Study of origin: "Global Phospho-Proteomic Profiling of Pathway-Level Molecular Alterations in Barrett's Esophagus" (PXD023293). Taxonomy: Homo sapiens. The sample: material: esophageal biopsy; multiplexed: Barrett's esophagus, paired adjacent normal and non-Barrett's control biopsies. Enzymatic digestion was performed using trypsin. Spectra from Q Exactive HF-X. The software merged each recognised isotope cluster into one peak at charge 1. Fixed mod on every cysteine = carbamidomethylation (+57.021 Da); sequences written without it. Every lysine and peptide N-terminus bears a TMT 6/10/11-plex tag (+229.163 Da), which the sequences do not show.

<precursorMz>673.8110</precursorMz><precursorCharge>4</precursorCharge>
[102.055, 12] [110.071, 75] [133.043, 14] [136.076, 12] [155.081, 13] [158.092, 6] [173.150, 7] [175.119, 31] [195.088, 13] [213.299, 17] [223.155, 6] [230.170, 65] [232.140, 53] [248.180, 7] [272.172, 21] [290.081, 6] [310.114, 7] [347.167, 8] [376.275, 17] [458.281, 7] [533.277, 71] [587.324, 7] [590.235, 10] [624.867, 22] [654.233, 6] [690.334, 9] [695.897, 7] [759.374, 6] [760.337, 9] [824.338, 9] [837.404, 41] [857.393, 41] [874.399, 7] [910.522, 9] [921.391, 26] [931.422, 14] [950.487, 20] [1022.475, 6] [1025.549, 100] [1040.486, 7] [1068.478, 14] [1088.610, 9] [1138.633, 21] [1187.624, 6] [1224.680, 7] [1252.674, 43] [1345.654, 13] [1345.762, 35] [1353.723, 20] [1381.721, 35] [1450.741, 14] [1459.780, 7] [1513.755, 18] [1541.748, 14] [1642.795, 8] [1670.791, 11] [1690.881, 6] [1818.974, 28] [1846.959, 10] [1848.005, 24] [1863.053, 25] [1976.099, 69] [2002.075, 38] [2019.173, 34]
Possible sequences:
1) YCKDINECETPGICM[Oxidation]N[Deamidated]GR, probability 98%
Mass error: -0.7 ppm; Matched intensity: 44%; Bond coverage: 13 of 17; Protein match: Fibrillin-1 (FBN1, P35555); Position in protein: 610-627; Taxon: Homo sapiens; Order taken from the database: Y1-K3, G12-I13, C14-M15
Ions assigned: 102.055 immonium E, 133.043 immonium C(cam), 136.076 immonium Y, 158.092 y1-NH3, 175.119 y1, 230.170 intact tag, 232.140 y2, 347.167 y3, 590.235 y5-CH4SO, 654.233 y5, 760.337 y7-CH4SO, 824.338 y7, 857.393 y8-CH4SO, 910.522 b3, 921.391 y8, 1025.549 b4, 1138.633 b5, 1224.680 a6, 1252.674 b6, 1353.723 a7, 1381.721 b7, 1513.755 a8, 1541.748 b8, 1642.795 a9, 1670.791 b9